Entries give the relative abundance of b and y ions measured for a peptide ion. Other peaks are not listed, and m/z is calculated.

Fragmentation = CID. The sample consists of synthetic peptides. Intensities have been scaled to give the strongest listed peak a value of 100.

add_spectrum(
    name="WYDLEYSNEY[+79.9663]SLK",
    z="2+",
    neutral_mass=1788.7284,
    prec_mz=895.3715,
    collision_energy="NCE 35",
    mz_values=[260.197, 347.229, 350.150, 417.176, 460.692, 465.177, 542.223, 578.261, 590.259, 606.745, 663.287, 707.304, 719.301, 802.332, 833.344, 870.367, 920.376, 957.399, 1071.442, 1083.439, 1200.484, 1212.482, 1325.566, 1440.593, 1443.514, 1530.546, 1643.630],
    intensity_values=[2, 5, 8, 2, 2, 18, 1, 6, 12, 2, 3, 27, 5, 7, 33, 45, 59, 5, 6, 100, 4, 36, 20, 46, 6, 2, 6],
    ion=["y2", "y3", "b2", "y6++", "y7++", "b3", "y8++", "b4", "y4", "y9++", "y10++", "b5", "y5", "y12++", "y6", "b6", "y7", "b7", "b8", "y8", "b9", "y9", "y10", "y11", "b10", "b11", "b12"]
)

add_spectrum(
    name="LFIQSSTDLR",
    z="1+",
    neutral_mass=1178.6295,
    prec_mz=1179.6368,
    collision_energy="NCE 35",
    mz_values=[374.244, 403.230, 502.302, 504.278, 589.334, 591.310, 676.366, 678.342, 777.414, 806.400, 892.441, 919.484, 1005.525, 1066.553],
    intensity_values=[10, 27, 62, 53, 41, 56, 18, 76, 7, 47, 100, 91, 54, 54],
    ion=["b3", "y3", "b4", "y4", "b5", "y5", "b6", "y6", "b7", "y7", "b8", "y8", "b9", "y9"]
)

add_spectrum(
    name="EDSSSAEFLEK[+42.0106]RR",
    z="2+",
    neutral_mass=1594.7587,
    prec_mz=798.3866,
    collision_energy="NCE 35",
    mz_values=[445.764, 501.326, 589.320, 630.368, 632.836, 676.352, 733.865, 890.521, 1421.654],
    intensity_values=[7, 6, 2, 1, 2, 100, 10, 2, 3],
    ion=["y6++", "y3", "y9++", "y4", "y10++", "y11++", "y12++", "y6", "b12"]
)

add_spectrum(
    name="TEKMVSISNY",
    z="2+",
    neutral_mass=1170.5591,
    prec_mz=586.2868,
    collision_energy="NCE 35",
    mz_values=[182.081, 231.098, 295.154, 296.124, 338.670, 359.193, 383.156, 395.212, 438.728, 471.242, 490.233, 495.750, 496.240, 535.763, 589.301, 676.333, 682.341, 789.417, 813.381, 876.450, 941.476, 990.492],
    intensity_values=[12, 10, 3, 17, 2, 15, 79, 1, 8, 2, 13, 40, 41, 2, 3, 16, 8, 100, 9, 25, 23, 24],
    ion=["y1", "b2", "b5++", "y2", "b6++", "b3", "y3", "b7++", "b8++", "y8++", "b4", "b9++", "y4", "y9++", "b5", "b6", "y6", "b7", "y7", "b8", "y8", "b9"]
)

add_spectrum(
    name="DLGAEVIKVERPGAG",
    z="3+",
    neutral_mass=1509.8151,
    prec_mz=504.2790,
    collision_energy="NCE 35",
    mz_values=[229.118, 286.140, 357.177, 407.233, 457.252, 463.271, 486.219, 513.309, 577.830, 586.294, 613.349, 641.859, 685.363],
    intensity_values=[12, 2, 2, 3, 2, 3, 6, 4, 6, 2, 7, 100, 2],
    ion=["b2", "b3", "b4", "y8++", "y5", "b9++", "b5", "y10++", "y11++", "y6", "y12++", "y13++", "y7"]
)

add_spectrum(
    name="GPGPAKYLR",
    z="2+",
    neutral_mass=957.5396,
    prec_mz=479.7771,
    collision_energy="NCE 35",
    mz_values=[155.081, 175.119, 212.103, 288.203, 309.156, 325.703, 374.229, 380.193, 402.740, 451.266, 508.288, 579.361, 650.398, 671.351, 747.451, 784.435, 804.473],
    intensity_values=[8, 10, 5, 6, 1, 2, 77, 9, 100, 72, 5, 25, 14, 2, 39, 11, 44],
    ion=["b2", "y1", "b3", "y2", "b4", "y5++", "y6++", "b5", "y7++", "y3", "b6", "y4", "y5", "b7", "y6", "b8", "y7"]
)

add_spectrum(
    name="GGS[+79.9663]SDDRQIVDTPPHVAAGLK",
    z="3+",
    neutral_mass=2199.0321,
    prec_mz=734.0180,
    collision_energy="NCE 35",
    mz_values=[317.218, 348.214, 388.255, 396.740, 442.151, 445.266, 459.293, 484.108, 495.790, 498.693, 548.227, 553.304, 558.361, 599.134, 602.838, 605.740, 656.264, 659.380, 695.420, 704.791, 723.409, 792.473, 801.460, 821.846, 858.973, 871.381, 883.294, 889.525, 906.899, 916.487, 942.418, 960.003, 970.929, 990.573, 996.378, 1027.471, 1095.447, 1105.600, 1204.668, 1210.474, 1311.521],
    intensity_values=[1, 6, 2, 9, 2, 50, 4, 1, 40, 3, 4, 5, 6, 5, 8, 3, 11, 3, 100, 3, 2, 22, 8, 3, 6, 4, 2, 26, 1, 1, 2, 2, 2, 5, 5, 2, 3, 9, 2, 13, 3],
    ion=["y3", "y7++", "y4", "y8++", "b8++", "y9++", "y5", "b5", "y10++", "b9++", "b10++", "y11++", "y6", "b6", "y12++", "b11++", "b12++", "y13++", "y7", "b13++", "y14++", "y8", "y15++", "b15++", "y16++", "b16++", "b8", "y9", "b17++", "y17++", "b18++", "y18++", "b19++", "y10", "b9", "b20++", "b10", "y11", "y12", "b11", "b12"]
)

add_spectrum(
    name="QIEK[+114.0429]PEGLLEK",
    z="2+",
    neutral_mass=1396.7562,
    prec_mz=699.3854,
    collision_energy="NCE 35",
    mz_values=[242.150, 276.155, 344.697, 355.695, 371.193, 389.239, 393.224, 502.324, 514.293, 559.345, 561.811, 578.814, 613.330, 626.333, 635.356, 688.388, 785.440, 839.426, 896.447, 1009.531, 1027.578, 1122.615, 1156.621, 1251.658, 1269.705],
    intensity_values=[2, 5, 1, 3, 17, 7, 2, 2, 21, 12, 4, 21, 11, 8, 11, 8, 100, 3, 2, 5, 10, 3, 8, 4, 2],
    ion=["b2", "y2", "y6++", "b5++", "b3", "y3", "y7++", "y4", "y8++", "y5", "b9++", "y9++", "b4", "b10++", "y10++", "y6", "y7", "b6", "b7", "b8", "y8", "b9", "y9", "b10", "y10"]
)